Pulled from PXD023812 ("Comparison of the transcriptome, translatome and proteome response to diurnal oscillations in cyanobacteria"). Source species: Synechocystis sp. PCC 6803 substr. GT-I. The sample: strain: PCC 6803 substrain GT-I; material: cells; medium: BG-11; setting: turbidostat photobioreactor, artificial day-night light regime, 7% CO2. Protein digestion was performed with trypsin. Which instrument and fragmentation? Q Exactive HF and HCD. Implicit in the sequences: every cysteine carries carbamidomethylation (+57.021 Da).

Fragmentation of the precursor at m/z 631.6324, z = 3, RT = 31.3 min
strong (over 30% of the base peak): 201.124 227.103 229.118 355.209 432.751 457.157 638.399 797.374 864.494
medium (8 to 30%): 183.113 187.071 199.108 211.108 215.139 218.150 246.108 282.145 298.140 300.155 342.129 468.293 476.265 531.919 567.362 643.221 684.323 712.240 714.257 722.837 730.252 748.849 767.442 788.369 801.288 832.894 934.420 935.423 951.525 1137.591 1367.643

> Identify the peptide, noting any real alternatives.
EVAPEN(deam)DGESPEAVIHAK [almost certain]

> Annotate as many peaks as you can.
201.12 [a2]; 432.75 [y8++]; 797.37 [y15++]; 864.49 [y8]; 229.12 [b2]; 227.10 [PE internal]; 638.40 [y6]; 355.21 [y3]; 457.16 [PEN(deam)D internal]; 468.29 [y4]; 951.53 [y9]; 643.22 [PEN(deam)DGE internal]; 199.11 [PE-CO internal]; 767.44 [y7]; 832.89 [y16++]; 567.36 [y5]; 211.11 [b2-H2O]; 218.15 [y2]; 788.37 [y15-H2O++]; 282.15 [b3-H2O]; 298.14 [APE internal]; 1367.64 [y13]; 684.32 [y13++]; 1137.59 [y11]; 531.92 [y15+++]; 476.27 [y9++]; 300.16 [b3]; 748.85 [y14++]; 342.13 [PEN(deam) internal]; 187.07 [GE internal]